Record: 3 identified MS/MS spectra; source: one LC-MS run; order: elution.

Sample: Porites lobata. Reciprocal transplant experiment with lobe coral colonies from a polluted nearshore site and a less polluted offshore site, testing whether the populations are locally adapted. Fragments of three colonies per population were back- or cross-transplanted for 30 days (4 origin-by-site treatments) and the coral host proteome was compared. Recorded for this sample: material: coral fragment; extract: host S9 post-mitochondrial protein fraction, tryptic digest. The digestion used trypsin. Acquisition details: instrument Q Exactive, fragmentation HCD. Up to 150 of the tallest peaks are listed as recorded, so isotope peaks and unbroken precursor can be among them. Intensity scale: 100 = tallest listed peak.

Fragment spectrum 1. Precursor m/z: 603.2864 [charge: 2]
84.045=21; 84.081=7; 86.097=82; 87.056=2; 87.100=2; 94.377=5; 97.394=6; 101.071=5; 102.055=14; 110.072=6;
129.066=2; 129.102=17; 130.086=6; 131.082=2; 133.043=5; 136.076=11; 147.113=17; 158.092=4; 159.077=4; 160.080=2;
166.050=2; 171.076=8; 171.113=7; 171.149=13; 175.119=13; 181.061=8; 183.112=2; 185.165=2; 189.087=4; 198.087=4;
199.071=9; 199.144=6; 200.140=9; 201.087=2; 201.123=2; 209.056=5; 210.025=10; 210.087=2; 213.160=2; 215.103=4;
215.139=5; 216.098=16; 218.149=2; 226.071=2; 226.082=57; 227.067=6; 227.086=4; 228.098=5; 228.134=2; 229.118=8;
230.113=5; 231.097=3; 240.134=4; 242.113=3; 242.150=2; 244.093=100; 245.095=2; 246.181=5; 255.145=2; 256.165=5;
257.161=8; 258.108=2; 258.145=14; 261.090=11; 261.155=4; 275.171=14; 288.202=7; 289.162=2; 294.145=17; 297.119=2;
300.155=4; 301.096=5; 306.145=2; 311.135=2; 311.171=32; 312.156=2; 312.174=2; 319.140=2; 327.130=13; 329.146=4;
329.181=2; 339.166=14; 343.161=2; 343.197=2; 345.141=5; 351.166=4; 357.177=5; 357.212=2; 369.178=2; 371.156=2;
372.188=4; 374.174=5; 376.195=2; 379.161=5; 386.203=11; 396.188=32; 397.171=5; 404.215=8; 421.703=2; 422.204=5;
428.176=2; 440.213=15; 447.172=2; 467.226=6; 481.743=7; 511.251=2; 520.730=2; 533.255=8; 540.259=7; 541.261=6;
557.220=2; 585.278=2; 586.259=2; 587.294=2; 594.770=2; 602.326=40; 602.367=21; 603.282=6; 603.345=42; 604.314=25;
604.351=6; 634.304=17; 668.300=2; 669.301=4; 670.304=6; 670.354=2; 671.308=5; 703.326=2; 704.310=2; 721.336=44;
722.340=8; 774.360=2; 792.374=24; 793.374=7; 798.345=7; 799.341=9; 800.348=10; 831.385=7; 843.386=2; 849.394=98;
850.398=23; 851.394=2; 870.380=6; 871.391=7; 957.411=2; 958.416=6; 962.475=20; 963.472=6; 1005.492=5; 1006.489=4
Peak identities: 147.113 y1 | 275.171 y2 | 404.215 y3 | 533.255 y4 | 634.304 y5 | 721.336 y6 | 792.374 y7 | 849.394 y8 | 962.475 y9 | 481.743 y9++ | 244.093 b2 | 357.177 b3 | 129.102 y1-H2O | 130.086 y1-NH3 | 257.161 y2-H2O | 258.145 y2-NH3 | 386.203 y3-H2O | 703.326 y6-H2O | 704.310 y6-NH3 | 774.360 y7-H2O | 831.385 y8-H2O | 226.082 b2-H2O | 227.067 b2-NH3 | 339.166 b3-H2O | 396.188 b4-H2O | 397.171 b4-NH3 | 467.226 b5-H2O | 102.055 a1 | 216.098 a2 | 329.181 a3 | 594.770 precursor-NH3++ | 603.282 precursor++ | 129.066 internal-GA | 131.082 internal-AS-CO | 159.077 internal-AS | 171.076 internal-ST-H2O | 171.113 internal-IG | 189.087 internal-ST | 200.140 internal-NI-CO | 228.134 internal-NI | 230.113 internal-EQ-CO | 231.097 internal-TE | 242.150 internal-IGA | 258.108 internal-EQ | 447.172 internal-STEE | 84.045 imm E-H2O | 84.081 imm K-NH3 | 86.097 imm L/I | 87.056 imm N | 101.071 imm Q | 87.100 imm L/I isotope | 227.086 b2-H2O isotope | 245.095 b2 isotope | 722.340 y6 isotope | 793.374 y7 isotope | 850.398 y8 isotope | 851.394 y8 2nd isotope | 963.472 y9 isotope
Candidates, best first: {"ENIGASTEEQK": 0.99}
Modifications: none | Chemical formula: C48H80N14O22 | Organism: Porites lobata | Observed mass: 1204.558 Da

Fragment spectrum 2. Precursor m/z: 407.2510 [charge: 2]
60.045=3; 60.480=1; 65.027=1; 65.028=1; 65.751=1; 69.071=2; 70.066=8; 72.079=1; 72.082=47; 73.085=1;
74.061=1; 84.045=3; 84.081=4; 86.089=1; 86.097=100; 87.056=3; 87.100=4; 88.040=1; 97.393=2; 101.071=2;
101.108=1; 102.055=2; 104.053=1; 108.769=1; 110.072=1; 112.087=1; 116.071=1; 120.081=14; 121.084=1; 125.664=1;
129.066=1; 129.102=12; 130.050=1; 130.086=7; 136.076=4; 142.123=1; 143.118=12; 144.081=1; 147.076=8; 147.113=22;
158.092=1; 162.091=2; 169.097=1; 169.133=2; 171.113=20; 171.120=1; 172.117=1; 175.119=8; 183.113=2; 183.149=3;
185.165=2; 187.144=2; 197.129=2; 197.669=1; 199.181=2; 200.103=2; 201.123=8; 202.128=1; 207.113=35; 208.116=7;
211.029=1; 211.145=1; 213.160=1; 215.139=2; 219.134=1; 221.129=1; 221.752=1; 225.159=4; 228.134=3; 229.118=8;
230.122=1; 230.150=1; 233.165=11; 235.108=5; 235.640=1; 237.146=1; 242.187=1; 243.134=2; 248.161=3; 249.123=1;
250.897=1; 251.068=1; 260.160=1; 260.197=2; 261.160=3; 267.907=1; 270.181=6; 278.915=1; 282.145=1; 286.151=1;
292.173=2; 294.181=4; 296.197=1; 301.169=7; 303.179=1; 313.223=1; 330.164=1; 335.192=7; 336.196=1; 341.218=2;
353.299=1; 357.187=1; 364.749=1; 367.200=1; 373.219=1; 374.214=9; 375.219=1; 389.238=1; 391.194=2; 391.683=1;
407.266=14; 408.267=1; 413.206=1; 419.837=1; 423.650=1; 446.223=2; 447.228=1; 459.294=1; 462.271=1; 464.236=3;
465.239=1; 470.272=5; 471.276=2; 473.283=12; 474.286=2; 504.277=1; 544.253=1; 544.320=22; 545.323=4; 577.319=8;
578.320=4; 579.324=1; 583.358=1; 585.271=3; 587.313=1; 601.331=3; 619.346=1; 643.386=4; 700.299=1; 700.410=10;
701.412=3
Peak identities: 175.119 y1 | 303.179 y2 | 374.214 y3 | 473.283 y4 | 237.146 y4++ | 544.320 y5 | 643.386 y6 | 700.410 y7 | 171.113 b2 | 270.181 b3 | 341.218 b4 | 158.092 y1-NH3 | 286.151 y2-NH3 | 357.187 y3-NH3 | 143.118 a2 | 242.187 a3 | 313.223 a4 | 200.103 internal-AQ | 228.134 internal-GVA | 72.082 imm V | 84.045 imm Q-NH3 | 86.097 imm L/I | 101.071 imm Q | 112.087 imm R-NH3 | 73.085 imm V isotope | 87.100 imm L/I isotope | 172.117 b2 isotope | 375.219 y3 isotope | 474.286 y4 isotope | 545.323 y5 isotope | 701.412 y7 isotope
Candidates, best first: {"IGVAVAQR": 0.99}
Modifications: none | Chemical formula: C35H64N12O10 | Organism: Porites lobata | Observed mass: 812.487 Da

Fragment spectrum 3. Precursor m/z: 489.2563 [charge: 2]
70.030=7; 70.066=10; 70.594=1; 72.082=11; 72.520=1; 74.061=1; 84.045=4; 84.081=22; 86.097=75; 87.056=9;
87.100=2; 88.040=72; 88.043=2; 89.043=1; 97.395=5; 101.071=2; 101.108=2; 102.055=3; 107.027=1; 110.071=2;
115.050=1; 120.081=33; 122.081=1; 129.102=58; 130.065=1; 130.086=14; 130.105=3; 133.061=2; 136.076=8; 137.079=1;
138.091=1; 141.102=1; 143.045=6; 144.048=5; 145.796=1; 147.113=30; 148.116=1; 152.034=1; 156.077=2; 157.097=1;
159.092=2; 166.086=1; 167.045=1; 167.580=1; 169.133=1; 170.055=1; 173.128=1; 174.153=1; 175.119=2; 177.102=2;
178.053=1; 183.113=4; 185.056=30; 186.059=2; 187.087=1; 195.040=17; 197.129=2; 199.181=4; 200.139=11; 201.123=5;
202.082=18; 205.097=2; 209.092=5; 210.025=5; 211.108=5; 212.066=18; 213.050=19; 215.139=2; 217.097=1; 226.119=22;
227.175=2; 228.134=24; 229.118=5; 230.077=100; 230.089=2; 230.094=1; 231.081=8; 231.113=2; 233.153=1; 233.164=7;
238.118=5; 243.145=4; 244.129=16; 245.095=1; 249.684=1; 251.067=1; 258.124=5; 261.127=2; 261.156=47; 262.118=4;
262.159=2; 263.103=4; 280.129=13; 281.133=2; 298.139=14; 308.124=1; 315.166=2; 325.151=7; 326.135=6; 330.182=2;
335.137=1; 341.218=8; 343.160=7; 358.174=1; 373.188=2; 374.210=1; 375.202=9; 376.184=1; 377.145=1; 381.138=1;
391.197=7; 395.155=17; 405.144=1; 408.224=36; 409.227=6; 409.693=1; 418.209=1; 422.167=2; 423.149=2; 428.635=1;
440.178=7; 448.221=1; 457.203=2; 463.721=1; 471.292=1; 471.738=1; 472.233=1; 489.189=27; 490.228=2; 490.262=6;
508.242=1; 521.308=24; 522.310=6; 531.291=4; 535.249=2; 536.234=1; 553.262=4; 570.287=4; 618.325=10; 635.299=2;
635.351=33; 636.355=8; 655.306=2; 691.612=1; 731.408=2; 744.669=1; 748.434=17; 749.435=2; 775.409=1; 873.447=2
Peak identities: 147.113 y1 | 261.156 y2 | 408.224 y3 | 521.308 y4 | 635.351 y5 | 748.434 y6 | 230.077 b2 | 343.160 b3 | 457.203 b4 | 570.287 b5 | 129.102 y1-H2O | 130.086 y1-NH3 | 243.145 y2-H2O | 244.129 y2-NH3 | 391.197 y3-NH3 | 618.325 y5-NH3 | 731.408 y6-NH3 | 212.066 b2-H2O | 213.050 b2-NH3 | 325.151 b3-H2O | 326.135 b3-NH3 | 440.178 b4-NH3 | 553.262 b5-NH3 | 88.040 a1 | 202.082 a2 | 315.166 a3 | 200.139 internal-NL-CO | 228.134 internal-NL | 262.118 internal-FN | 341.218 internal-LNL | 375.202 internal-NLF | 84.081 imm K-NH3 | 86.097 imm L/I | 87.056 imm N | 101.108 imm K | 120.081 imm F | 87.100 imm L/I isotope | 89.043 a1 isotope | 130.105 y1-H2O isotope | 148.116 y1 isotope | 231.081 b2 isotope | 262.159 y2 isotope | 409.227 y3 isotope | 522.310 y4 isotope | 636.355 y5 isotope | 749.435 y6 isotope
Candidates, best first: {"DNLNLFNK": 0.99}
Modifications: none | Chemical formula: C43H68N12O14 | Organism: Porites lobata | Observed mass: 976.498 Da